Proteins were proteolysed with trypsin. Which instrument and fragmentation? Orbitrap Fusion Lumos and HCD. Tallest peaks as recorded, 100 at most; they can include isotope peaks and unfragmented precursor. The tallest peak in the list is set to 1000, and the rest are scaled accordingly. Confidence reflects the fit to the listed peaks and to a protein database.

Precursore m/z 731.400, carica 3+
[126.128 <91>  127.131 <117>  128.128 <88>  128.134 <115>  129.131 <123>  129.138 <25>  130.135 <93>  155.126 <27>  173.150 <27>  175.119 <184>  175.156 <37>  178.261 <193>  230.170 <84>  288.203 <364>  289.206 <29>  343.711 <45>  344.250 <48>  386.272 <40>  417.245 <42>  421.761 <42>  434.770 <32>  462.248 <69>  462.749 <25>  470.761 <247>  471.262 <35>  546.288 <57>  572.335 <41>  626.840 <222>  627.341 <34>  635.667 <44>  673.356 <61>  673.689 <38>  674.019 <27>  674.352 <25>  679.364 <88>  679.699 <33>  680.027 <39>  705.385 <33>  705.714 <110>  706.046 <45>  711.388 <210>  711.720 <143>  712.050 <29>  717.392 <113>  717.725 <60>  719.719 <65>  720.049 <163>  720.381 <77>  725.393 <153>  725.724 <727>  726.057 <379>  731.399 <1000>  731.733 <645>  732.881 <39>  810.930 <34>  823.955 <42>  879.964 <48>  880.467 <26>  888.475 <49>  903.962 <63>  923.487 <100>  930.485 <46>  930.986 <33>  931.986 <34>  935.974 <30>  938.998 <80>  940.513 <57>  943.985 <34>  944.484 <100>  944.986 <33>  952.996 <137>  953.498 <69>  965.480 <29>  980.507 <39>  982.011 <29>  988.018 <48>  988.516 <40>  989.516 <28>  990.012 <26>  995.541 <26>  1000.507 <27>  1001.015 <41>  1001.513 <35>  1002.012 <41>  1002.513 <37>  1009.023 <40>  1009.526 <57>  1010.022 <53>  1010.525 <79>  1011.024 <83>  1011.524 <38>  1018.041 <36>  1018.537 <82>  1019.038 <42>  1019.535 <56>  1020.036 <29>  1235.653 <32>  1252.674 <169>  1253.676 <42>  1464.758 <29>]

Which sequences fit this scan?
(+229.16)-RGERPDYK(+229.16)GEEELR [confident, 99%]

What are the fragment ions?
126.128	tag reporter
127.131	tag reporter
128.128	tag reporter
128.134	tag reporter
129.131	tag reporter
129.138	tag reporter
130.135	tag reporter
175.119	y1
230.170	cleaved tag
288.203	y2
289.206	y2 iso1
386.272	b1
417.245	y3
462.248	b6-NH3^2
462.749	b6-NH3^2 iso1
470.761	b6^2
471.262	b6^2 iso1
546.288	y4
572.335	b3
626.840	y8^2
627.341	y8^2 iso1
725.393	precursor-H2O^3
725.724	precursor-NH3^3
726.057	precursor-NH3^3 iso1
731.399	precursor^3
731.733	precursor^3 iso1
810.930	y11^2
823.955	b10^2
879.964	b11-NH3^2
880.467	b11-NH3^2 iso1
888.475	b11^2
903.962	y13^2
923.487	b6-NH3
940.513	b6
943.985	b12-H2O^2
944.484	b12-NH3^2
944.986	b12-NH3^2 iso1
952.996	b12^2
953.498	b12^2 iso1
1235.653	y8-NH3
1252.674	y8
1253.676	y8 iso1
1464.758	y10

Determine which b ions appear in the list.
b1, b3, b6, b10, b11 and b12.

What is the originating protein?
Serine/arginine repetitive matrix protein 2 (I79_022432, G3IFB0), residues 30 to 43 (other genes whose proteins hold it: 2).

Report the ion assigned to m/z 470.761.
The ion at m/z 470.761 is b6^2, corresponding to the first 6 residues (RGERPD), charge 2+.